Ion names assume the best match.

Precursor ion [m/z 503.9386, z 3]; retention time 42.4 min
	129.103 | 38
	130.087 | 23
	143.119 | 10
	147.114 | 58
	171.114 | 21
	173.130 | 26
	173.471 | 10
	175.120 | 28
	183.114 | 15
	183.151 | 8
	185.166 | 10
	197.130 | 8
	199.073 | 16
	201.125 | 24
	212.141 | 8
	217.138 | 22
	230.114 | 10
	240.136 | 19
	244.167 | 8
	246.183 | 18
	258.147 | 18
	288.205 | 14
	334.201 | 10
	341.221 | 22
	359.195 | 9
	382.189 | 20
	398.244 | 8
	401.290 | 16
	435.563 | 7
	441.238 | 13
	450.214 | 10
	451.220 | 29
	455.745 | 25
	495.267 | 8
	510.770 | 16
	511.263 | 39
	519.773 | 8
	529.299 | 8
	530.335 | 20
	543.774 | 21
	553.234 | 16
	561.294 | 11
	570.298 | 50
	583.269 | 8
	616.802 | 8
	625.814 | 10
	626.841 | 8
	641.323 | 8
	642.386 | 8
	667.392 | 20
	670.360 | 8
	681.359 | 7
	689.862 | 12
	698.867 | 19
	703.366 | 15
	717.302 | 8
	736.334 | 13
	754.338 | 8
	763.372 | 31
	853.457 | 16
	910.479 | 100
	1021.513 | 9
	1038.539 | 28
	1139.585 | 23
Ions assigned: 175.120 (y1); 288.205 (y2); 401.290 (y3); 530.335 (y4); 667.392 (y5); 334.201 (y5(2+)); 853.457 (y7); 910.479 (y8); 455.745 (y8(2+)); 1038.539 (y9); 519.773 (y9(2+)); 1139.585 (y10); 570.298 (y10(2+)); 626.841 (y11(2+)); 670.360 (y12(2+)); 698.867 (y13(2+)); 171.114 (b2); 258.147 (b3); 1021.513 (y9-17); 510.770 (y9-18(2+)); 511.263 (y9-17(2+)); 561.294 (y10-18(2+)); 689.862 (y13-18(2+)); 240.136 (b3-18); 143.119 (a2); 173.130 (int(SL-28)); 183.114 (int(SL-18)); 201.125 (int(SL)); 230.114 (int(TQ)); 359.195 (int(GSLT))
Potential peptides:
* LGSLTQGGEHEILR - 99%
Theoretical neutral mass: 1508.7947 Da
Error: -0.5 ppm
Intensity explained: 55%
Bonds covered: 12 of 13
Precursor neutral mass: 1508.794 Da

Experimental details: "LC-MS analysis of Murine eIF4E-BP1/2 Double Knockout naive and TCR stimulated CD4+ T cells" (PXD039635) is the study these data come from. Sample: Mus musculus. Sample details: material: CD4+ T cells. Proteolysis: trypsin. Source instrument: Orbitrap Fusion.